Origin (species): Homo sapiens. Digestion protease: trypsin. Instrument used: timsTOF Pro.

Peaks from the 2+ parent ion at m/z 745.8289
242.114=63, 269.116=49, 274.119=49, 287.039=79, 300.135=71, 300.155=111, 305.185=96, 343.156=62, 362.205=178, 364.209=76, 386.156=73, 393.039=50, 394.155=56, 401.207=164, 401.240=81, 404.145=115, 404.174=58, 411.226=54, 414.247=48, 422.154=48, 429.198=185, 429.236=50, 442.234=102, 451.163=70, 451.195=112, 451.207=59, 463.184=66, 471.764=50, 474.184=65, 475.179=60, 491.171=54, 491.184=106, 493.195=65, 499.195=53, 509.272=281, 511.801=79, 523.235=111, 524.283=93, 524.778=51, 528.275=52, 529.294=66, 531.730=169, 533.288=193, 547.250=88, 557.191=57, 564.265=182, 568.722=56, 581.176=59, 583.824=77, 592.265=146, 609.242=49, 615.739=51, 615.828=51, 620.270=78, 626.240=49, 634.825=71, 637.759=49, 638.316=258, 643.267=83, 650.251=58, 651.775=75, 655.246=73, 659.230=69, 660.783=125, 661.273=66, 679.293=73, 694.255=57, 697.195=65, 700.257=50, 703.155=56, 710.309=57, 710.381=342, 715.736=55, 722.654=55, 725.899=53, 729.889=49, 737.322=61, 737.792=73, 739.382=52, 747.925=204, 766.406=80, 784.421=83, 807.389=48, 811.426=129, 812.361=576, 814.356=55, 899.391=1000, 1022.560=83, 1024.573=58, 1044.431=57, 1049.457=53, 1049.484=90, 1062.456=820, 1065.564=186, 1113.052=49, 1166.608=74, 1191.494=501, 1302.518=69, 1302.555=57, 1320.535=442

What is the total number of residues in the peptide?
13 amino acid residues.

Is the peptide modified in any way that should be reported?
Yes. Modification entry: propionamide on C7.

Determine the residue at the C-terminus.
Lysine, written K.

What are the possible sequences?
AVEEYSC[+71.0371]EFGSAK
Estimated probability: 0.99

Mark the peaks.
300.16	b3+
305.19	y3+
362.21	y4+
404.15	internal EEY-H2O
422.15	internal EEY
429.20	b4+
451.16	internal C[+71.0371]EF
509.27	y5+
531.73	y9++
564.27	a5+
592.27	b5+
638.32	y6+
651.78	y11-H2O++
660.78	y11++
661.27	b6-H2O+
679.29	b6+
710.31	y12++
737.32	prec-NH3++
812.36	y7+
899.39	y8+
1044.43	y9-H2O+
1062.46	y9+
1191.49	y10+
1302.52	y11-H2O+
1320.54	y11+

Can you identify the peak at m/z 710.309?
You are looking at y12++ at m/z 710.309, which corresponds to the last 12 residues (VEEYSCEFGSAK), charge 2+.